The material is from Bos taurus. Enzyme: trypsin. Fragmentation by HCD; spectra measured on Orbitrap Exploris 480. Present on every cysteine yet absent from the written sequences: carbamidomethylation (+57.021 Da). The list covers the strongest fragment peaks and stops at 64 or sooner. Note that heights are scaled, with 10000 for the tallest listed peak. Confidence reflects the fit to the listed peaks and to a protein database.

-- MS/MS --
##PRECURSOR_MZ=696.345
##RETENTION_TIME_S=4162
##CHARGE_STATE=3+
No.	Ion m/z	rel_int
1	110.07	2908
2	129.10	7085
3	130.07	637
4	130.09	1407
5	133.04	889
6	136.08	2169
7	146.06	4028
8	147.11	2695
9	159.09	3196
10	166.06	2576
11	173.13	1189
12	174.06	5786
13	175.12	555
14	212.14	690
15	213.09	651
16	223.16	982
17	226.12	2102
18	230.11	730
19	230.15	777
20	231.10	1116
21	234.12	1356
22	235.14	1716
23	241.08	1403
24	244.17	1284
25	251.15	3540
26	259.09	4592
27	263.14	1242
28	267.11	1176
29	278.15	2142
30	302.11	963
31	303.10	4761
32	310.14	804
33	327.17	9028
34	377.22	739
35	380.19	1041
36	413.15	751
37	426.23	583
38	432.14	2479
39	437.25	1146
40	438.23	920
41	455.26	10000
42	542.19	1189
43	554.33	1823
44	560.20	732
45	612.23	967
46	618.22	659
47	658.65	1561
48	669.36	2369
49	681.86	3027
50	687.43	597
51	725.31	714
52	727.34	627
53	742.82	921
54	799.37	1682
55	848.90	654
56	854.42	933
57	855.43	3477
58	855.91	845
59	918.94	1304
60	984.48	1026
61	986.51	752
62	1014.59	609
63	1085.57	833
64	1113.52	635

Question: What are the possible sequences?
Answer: IHETEDPNDNRYLLVMK 99%

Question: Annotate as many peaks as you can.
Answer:
| m/z | ion |
|---|---|
| 110.07 | Imm-H |
| 129.10 | y1-H2O |
| 130.09 | y1-NH3 |
| 136.08 | Imm-Y |
| 147.11 | y1 |
| 223.16 | a2 |
| 251.15 | b2 |
| 278.15 | y2 |
| 377.22 | y3 |
| 380.19 | b3 |
| 658.65 | y16^3 |
| 681.86 | y11^2 |
| 725.31 | b6 |
| 742.82 | b12^2 |
| 799.37 | b13^2 |
| 854.42 | y14^2 |
| 855.91 | b14^2 |
| 918.94 | y15^2 |